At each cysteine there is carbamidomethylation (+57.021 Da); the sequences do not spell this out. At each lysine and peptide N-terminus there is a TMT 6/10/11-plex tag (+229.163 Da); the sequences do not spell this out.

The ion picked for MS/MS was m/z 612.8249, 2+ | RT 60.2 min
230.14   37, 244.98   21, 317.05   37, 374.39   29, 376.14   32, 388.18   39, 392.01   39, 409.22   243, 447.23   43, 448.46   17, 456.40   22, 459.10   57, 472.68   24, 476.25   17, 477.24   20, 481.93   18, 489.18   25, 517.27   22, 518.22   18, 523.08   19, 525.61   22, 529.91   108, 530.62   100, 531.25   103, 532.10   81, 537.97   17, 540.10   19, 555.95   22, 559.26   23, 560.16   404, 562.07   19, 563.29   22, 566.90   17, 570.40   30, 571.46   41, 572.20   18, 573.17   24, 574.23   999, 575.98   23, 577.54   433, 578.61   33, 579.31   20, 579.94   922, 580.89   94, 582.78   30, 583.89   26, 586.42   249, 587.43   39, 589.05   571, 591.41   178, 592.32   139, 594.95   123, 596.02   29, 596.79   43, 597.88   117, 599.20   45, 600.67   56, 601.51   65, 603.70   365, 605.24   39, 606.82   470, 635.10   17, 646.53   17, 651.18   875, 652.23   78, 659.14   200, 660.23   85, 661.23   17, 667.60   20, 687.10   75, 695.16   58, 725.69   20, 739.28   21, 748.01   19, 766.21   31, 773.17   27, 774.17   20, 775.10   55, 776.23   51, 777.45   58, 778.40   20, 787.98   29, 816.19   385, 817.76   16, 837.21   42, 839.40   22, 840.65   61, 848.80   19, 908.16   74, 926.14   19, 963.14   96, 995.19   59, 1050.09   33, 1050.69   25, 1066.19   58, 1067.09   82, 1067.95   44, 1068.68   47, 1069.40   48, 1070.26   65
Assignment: SAADLEFSR (very strong)
PTMs: only the fixed ones | Chemical formula: C50[13C]4H86N13[15N]O18 | Monoisotopic mass: 1223.6349 Da | Intensity explained: 34% | Protein match: Zinc finger and SCAN domain containing 18 (Zscan18, E9PUD6) | Protein's organism: Mus musculus | Neutral mass: 1223.635 Da
Assignments: y2-NH3 = 244.98 | b1 = 317.05 | b2 = 388.18 | y3-NH3 = 392.01 | y3 = 409.22 | b3 = 459.10 | b4 = 574.23 | parent-H2O 2+ = 603.70 | y5 = 651.18 | y5 isotope = 652.23 | b5 = 687.10 | y6 = 766.21 | b6 = 816.19 | y7 = 837.21 | b7 = 963.14

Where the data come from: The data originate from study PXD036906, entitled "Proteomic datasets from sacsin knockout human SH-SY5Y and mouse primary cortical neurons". Sampled organism(s): Mus musculus. The protease used was trypsin. Fragmentation mode: CID. Fragment masses are of low resolution, good to about 0.5 m/z.